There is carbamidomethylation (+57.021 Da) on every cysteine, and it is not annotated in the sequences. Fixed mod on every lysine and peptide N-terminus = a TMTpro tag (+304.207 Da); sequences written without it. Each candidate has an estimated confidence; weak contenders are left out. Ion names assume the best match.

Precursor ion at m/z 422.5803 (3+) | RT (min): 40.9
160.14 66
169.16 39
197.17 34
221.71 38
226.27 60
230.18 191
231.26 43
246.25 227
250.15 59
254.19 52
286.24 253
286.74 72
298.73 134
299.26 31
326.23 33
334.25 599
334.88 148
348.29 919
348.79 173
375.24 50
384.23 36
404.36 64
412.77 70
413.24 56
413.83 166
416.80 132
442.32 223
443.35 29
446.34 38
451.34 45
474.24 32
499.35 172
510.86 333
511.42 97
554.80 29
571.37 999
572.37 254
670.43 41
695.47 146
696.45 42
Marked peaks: [(221.71, "b1++"), (246.25, "y2"), (250.15, "b2++"), (286.24, "y5++"), (298.73, "b3++"), (348.29, "b4++"), (375.24, "y3"), (384.23, "y7++"), (412.77, "y8++"), (416.80, "parent-H2O+++"), (442.32, "b1"), (443.35, "b1 iso1"), (446.34, "b6++"), (474.24, "y4"), (499.35, "b2"), (510.86, "b7++"), (571.37, "y5"), (572.37, "y5 iso1"), (670.43, "y6"), (695.47, "b4"), (696.45, "b4 iso1")]
Sequence: HGPVPVEAR
Confidence: firm
Chemical formula: C50[13C]7H93N15[15N]2O15 | Calculated monoisotopic mass: 1264.7213 Da | Mass error: -1.7 ppm | Matched intensity: 68% | Backbone bonds with an ion: 7 of 8 | Source protein: Tenascin-X (TNXB, P22105) | Location: 3339-3347 | Taxon: Homo sapiens | Observed mass: 1264.719 Da | Stretches of unproven order: A8-R9

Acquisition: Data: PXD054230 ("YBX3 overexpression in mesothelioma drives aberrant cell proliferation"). Organism of origin: Homo sapiens. Digest: trypsin. Spectra were recorded on Orbitrap Fusion Lumos using CID fragmentation. Expect fragment mass errors of up to 0.5 m/z.